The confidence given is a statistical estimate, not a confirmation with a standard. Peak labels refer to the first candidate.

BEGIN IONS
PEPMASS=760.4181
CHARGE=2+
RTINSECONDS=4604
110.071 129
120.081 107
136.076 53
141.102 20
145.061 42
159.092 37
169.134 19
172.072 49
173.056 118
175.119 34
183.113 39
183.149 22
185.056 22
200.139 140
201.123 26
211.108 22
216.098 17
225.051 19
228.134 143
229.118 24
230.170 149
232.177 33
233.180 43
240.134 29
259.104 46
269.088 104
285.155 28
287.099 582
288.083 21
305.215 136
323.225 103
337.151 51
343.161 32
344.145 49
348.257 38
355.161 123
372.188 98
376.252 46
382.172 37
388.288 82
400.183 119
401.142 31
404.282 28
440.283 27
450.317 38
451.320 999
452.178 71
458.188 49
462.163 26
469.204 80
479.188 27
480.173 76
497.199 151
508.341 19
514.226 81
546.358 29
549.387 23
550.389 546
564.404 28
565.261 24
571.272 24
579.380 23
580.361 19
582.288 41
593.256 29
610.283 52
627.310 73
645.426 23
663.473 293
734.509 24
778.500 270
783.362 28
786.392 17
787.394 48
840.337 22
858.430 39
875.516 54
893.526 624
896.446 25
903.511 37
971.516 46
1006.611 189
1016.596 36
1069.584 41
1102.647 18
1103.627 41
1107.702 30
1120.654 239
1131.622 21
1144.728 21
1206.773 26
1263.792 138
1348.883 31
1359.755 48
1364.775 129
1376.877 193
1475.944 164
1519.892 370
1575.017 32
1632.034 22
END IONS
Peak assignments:
* 451.320 = y1
* 550.389 = y2
* 663.473 = y3
* 778.500 = y4
* 893.526 = y5
* 1006.611 = y6
* 1120.654 = y7
* 173.056 = b2
* 287.099 = b3
* 400.183 = b4
* 514.226 = b5
* 627.310 = b6
* 875.516 = y5-18
* 1102.647 = y7-18
* 1103.627 = y7-17
* 269.088 = b3-18
* 382.172 = b4-18
* 497.199 = b5-17
* 610.283 = b6-17
* 840.337 = b8-17
* 145.061 = a2
* 259.104 = a3
* 372.188 = a4
* 172.072 = internal-GN
* 200.139 = internal-NI-28
* 201.123 = internal-ID-28
* 228.134 = internal-NI
* 229.118 = internal-ID
* 285.155 = internal-GNI
* 343.161 = internal-NID
* 344.145 = internal-IDD
* 458.188 = internal-NIDD
* 305.215 = tag ion
First choice: DGNINIDDLVK[+304.2071] (99%)
Chemical formula: C59[13C]7H111N15[15N]2O23
Calculated monoisotopic mass: 1518.8214 Da
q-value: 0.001
Protein: Mitochondrial proton/calcium exchanger protein (Letm1, Q5XIN6)
Protein positions: 680-690
Organism: Rattus norvegicus
Residues the ladder does not order: D1-G2

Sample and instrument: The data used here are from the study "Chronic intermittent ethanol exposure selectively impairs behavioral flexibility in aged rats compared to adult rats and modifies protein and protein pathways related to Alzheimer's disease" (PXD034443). Sample from Rattus norvegicus. Proteins were digested with trypsin. MS/MS acquired on Q Exactive HF.